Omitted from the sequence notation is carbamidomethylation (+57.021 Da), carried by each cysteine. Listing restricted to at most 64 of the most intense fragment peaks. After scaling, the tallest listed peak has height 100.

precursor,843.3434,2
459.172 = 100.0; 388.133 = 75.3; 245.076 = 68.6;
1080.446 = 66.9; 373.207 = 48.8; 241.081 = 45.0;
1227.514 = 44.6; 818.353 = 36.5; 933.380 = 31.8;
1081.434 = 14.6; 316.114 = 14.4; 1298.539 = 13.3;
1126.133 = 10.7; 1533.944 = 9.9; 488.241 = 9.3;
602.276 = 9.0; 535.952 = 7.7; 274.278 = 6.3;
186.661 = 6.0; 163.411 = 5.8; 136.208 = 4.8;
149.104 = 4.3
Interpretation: (ac)-TDEAFFDSENDPEK (prob. 99%)
Molecular formula: C72H100N16O31; Monoisotopic mass: 1684.6740 Da; Precursor mass error: -1.1 ppm; Matched intensity: 89%; Backbone bonds with an ion: 8 of 13; Precursor neutral mass: 1684.672 Da
Annotated peaks:
459.172 = 100.0 b4; 388.133 = 75.3 b3; 245.076 = 68.6 int(DE);
1080.446 = 66.9 y9; 373.207 = 48.8 y3; 241.081 = 45.0 b2-H2O;
1227.514 = 44.6 y10; 818.353 = 36.5 y7; 933.380 = 31.8 y8;
1081.434 = 14.6 n/a; 316.114 = 14.4 int(DEA); 1298.539 = 13.3 y11;
1126.133 = 10.7 n/a; 1533.944 = 9.9 n/a; 488.241 = 9.3 y4;
602.276 = 9.0 y5; 535.952 = 7.7 n/a; 274.278 = 6.3 n/a;
186.661 = 6.0 n/a; 163.411 = 5.8 n/a; 136.208 = 4.8 n/a;
149.104 = 4.3 n/a

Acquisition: The sample under study is from Homo sapiens. Digestion enzyme: trypsin. Fragmentation was carried out by HCD.